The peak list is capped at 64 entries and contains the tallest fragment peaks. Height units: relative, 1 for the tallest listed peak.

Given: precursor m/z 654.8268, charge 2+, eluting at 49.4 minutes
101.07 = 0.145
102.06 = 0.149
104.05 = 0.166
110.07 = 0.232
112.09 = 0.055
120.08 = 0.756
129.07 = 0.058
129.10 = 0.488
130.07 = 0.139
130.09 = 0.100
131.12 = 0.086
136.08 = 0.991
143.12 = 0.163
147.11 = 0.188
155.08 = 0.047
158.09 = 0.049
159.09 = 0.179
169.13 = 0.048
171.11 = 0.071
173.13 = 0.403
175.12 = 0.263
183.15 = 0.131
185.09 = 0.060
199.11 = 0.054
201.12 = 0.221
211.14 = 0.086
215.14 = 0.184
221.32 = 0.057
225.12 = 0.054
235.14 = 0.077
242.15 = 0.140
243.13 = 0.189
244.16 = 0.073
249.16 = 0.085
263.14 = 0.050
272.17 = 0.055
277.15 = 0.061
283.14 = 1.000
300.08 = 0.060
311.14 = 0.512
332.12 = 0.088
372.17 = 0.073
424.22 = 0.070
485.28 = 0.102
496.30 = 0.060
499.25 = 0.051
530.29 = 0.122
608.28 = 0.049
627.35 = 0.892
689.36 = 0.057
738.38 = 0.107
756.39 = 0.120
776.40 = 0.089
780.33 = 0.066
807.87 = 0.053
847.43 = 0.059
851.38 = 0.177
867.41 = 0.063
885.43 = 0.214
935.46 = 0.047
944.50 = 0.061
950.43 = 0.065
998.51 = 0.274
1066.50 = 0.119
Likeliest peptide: FYLEEPPGTQK (confidence 0.99)
Modified residues: none
Matched intensity: 63%
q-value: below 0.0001
Taxon: Homo sapiens
Precursor neutral mass: 1307.639 Da
Order taken from the database: F1-Y2, P7-Q10
Annotated peaks: 147.11 is y1, 530.29 is y5, 627.35 is y6, 756.39 is y7, 885.43 is y8, 998.51 is y9, 311.14 is b2, 424.22 is b3, 129.10 is y1-H2O, 130.09 is y1-NH3, 738.38 is y7-H2O, 867.41 is y8-H2O, 283.14 is a2, 155.08 is internal PG, 215.14 is internal LE-CO, 225.12 is internal LE-H2O, 243.13 is internal LE, 249.16 is internal YL-CO, 277.15 is internal YL, 372.17 is internal LEE, 101.07 is imm Q, 102.06 is imm E, 120.08 is imm F, 136.08 is imm Y

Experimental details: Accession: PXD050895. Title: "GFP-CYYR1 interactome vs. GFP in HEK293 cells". Sample species: Homo sapiens. Sample conditions: strain: HEK293; material: cell lysate; extract: GFP-Trap affinity pull-down. Enzyme used for proteolysis: trypsin. Instrument: Q Exactive HF-X; fragmentation: HCD.